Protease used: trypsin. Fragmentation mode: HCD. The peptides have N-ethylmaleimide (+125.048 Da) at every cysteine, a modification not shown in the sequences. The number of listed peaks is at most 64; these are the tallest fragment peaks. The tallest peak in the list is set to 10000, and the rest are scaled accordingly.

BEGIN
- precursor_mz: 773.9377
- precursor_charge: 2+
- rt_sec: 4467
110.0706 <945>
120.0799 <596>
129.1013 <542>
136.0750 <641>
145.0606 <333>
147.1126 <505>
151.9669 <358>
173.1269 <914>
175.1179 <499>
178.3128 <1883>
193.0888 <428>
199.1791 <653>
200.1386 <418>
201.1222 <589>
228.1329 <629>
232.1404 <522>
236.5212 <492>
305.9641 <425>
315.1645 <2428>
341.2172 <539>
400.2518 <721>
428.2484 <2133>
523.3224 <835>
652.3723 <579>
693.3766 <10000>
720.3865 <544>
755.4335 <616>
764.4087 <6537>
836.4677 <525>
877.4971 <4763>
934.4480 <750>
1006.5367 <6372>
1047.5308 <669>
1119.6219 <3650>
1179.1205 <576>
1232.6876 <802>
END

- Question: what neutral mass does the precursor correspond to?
  It is 1545.861 Da, since (m/z − 1.00728) × 2 gives that value.

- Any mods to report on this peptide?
  Yes, deamidation on Q6.

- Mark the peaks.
    175.1179 y1
  232.1404 y2
  693.3766 y7
  764.4087 y8
  877.4971 y9
  1006.5367 y10
  1119.6219 y11
  201.1222 b2
  315.1645 b3
  428.2484 b4
  523.3224 b5-H2O
  173.1269 a2
  400.2518 a4
  200.1386 int LN-CO
  228.1329 int LN
  341.2172 int LNL
  110.0706 immonium H

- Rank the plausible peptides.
  SLNLLQ(deam)LAPGGHLGR (prob. 99%)

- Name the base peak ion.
  The peak at m/z 693.3766 is assigned to y7, which represents the last 7 residues (PGGHLGR), charge 1+.